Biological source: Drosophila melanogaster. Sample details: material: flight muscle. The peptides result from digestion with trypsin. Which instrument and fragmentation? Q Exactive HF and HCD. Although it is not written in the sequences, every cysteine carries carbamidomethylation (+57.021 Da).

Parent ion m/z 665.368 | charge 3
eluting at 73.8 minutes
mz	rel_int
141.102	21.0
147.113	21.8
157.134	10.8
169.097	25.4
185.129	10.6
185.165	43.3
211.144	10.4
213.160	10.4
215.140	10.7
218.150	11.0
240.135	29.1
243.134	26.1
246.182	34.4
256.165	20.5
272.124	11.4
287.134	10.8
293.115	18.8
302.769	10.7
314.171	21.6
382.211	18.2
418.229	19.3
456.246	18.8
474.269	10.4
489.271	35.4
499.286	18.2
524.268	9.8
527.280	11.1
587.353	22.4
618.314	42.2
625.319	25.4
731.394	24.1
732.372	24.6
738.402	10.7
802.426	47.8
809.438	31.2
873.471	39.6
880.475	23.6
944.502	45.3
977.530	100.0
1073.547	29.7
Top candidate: LVSAGAIYELPAALTYDVK
P(correct): 99%
PTMs: none | Elemental formula: C93H148N20O28 | Cleavages seen: 10 of 18 | Protein match: alpha-glucosidase (CD98hc, A0A0B4KGE4) | Protein positions: 207-225 | Species: Drosophila melanogaster | Precursor neutral mass: 1993.082 Da | Residues the ladder does not order: L1-V2, S3-A6, I7-L10, Y16-D17
Ions assigned: 977.53 y9, 185.17 a2, 489.27 y9++, 246.18 y2, 809.44 y7, 240.14 int. PAA, 625.32 y5, 880.48 y8, 147.11 y1, 499.29 b6, 287.13 int. SAGA, 738.40 y6, 213.16 b2, 524.27 y4
Further peaks fit a co-eluting peptide: AALEAAAIAEAEAK (2+, m/z 664.85): 218.15 y2, 256.17 b3, 418.23 y4, 456.25 b5, 527.28 b6, 731.39 y7, 802.43 y8, 873.47 y9, 944.50 y10, 1073.55 y11